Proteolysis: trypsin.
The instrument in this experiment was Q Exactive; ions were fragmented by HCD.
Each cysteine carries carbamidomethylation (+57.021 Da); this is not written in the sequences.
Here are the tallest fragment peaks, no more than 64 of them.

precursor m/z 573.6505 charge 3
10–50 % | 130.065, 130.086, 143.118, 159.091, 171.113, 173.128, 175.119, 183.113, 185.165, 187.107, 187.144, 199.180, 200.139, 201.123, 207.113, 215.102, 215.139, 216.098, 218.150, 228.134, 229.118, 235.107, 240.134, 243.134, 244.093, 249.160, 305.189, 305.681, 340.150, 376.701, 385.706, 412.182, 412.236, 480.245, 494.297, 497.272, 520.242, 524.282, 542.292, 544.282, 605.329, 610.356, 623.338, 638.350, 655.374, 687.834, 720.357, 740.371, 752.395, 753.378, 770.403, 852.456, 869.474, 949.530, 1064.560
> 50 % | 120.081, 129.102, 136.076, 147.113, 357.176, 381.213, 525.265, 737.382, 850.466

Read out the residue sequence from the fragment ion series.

For precursor m/z 573.6505 and charge 3+: neutral mass 1717.930 Da.

y-ion ladder, read starting at the C-terminus, from H2O plus a proton (19.018):
y1 147.113: +128.095 = K
y2 218.150: +71.037 = A
y3 381.213: +163.063 = Y
y4 494.297: +113.084 = L/I
y5 623.338: +129.041 = E
y6 737.382: +114.044 = N
y7 850.466: +113.084 = L/I
y8 949.530: +99.064 = V
y9 1064.560: +115.030 = D
Delta (MH+ - last y): 654.38 = an unassigned stretch

b ladder, starting at 1.007 for a proton, read from the N-terminus:
b(n) 542.292: +541.285 = an unassigned stretch
b(n) 655.374: +113.082 = L/I
b(n) 770.403: +115.029 = D
b(n) 869.474: +99.071 = V

Result: [541.285]LDVLNELYAK, incomplete where a mass is shown. Any L could be I.

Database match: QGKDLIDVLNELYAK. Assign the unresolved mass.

541.285 Da is QGKDL, whose residues add up to 541.286.
Total: 1717.925 Da calculated, 1717.930 Da from the precursor.

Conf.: 99%
Marked peaks:
m/z 136.076: immonium Y
m/z 737.382: y6
m/z 357.176: int. LNE
m/z 381.213: y3
m/z 129.102: y1-H2O
m/z 525.265: b5-NH3
m/z 147.113: y1
m/z 850.466: y7
m/z 494.297: y4
m/z 244.093: int. NE
m/z 218.150: y2
m/z 187.107: int. DV-CO
m/z 412.182: b4-NH3
m/z 753.378: b7-NH3
m/z 130.086: y1-NH3
m/z 623.338: y5
m/z 201.123: y2-NH3
m/z 229.118: int. DL
m/z 770.403: b7
m/z 215.139: int. EL-CO
m/z 228.134: int. LN
m/z 752.395: b7-H2O
m/z 1064.560: y9
m/z 385.706: b7^2
m/z 243.134: int. EL
m/z 376.701: b7-H2O^2
m/z 542.292: b5
m/z 524.282: b5-H2O
m/z 216.098: int. NE-CO
m/z 720.357: y6-NH3
m/z 215.102: int. DV
m/z 200.139: y2-H2O
m/z 869.474: b8
m/z 638.350: b6-NH3
m/z 520.242: int. NELY
m/z 949.530: y8
m/z 655.374: b6
m/z 207.113: int. YA-CO
m/z 235.107: int. YA
m/z 605.329: y5-H2O